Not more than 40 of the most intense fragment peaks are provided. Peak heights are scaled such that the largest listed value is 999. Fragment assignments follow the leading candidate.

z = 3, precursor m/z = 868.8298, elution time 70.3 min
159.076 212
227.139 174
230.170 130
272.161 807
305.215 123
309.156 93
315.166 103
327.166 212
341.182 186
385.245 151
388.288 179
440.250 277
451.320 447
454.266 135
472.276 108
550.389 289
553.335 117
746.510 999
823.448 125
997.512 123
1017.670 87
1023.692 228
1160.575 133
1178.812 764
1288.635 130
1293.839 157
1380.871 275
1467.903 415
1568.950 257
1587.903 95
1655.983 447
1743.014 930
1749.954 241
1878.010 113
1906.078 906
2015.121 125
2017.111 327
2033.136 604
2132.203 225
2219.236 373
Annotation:
y4 746.51
y11 1743.01
y12 1906.08
b3 272.16
y5 1178.81
y10 1655.98
y1 451.32
y8 1467.90
y13-NH3 2017.11
y2 550.39
y7 1380.87
y9 1568.95
b2 159.08
y6 1293.84
b4 385.25
b5-H2O 454.27
whole tag 305.22
b6-H2O 553.34
b5 472.28
internal-SVQ 315.17
Possible peptides:
  SALLSVQYSSTSSDK(tmtpro)PVVK(tmtpro), confident
Modified residues: a TMTpro tag on K15 and a TMTpro tag on K19; Elemental formula: C103[13C]14H196N24[15N]4O37; Error: +0.3 ppm; Backbone bonds with an ion: 15 of 18; Observed mass: 2603.468 Da; Order taken from the database: S1-A2, V6-Q7, P16-V17

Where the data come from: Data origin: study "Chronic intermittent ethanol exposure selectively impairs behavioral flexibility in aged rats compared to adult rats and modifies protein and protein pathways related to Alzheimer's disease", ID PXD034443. Sample species: Rattus norvegicus. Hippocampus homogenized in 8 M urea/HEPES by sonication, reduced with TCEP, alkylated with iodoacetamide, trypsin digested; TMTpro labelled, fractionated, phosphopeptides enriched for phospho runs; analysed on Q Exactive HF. Digest: trypsin. Run on Q Exactive HF.